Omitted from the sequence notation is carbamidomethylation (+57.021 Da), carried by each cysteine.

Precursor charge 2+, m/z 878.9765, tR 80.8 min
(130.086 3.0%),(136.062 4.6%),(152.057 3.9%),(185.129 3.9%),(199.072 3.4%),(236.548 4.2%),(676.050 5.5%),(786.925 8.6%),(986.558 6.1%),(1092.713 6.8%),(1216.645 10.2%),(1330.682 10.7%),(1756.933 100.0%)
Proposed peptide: ALLENTELGAREIAEK
Conf.: 0.90
Monoisotopic mass: 1755.9367 Da; Precursor mass error: +1.0 ppm; Intensity explained: 83%; Bond coverage: 4 of 15; Neutral mass: 1755.938 Da; Order taken from the database: A1-L2, L3-E4, T6-E7, L8-K16
Matched peaks: y1-17 at 130.086, b2 at 185.129, y14(2+) at 786.925, y9 at 986.558, y11 at 1216.645, y12 at 1330.682, precursor at 1756.933

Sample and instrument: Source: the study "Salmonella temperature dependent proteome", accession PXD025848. The sample was taken from Salmonella enterica subsp. enterica serovar Typhimurium str. 14028S. Conditions of this sample: strain: 14028s (NCTC 12023); genotype: wild type; material: whole cell lysate; treatment: growth temperature 20 °C; medium: LB medium. Enzyme used for proteolysis: trypsin. Data acquired on Q Exactive.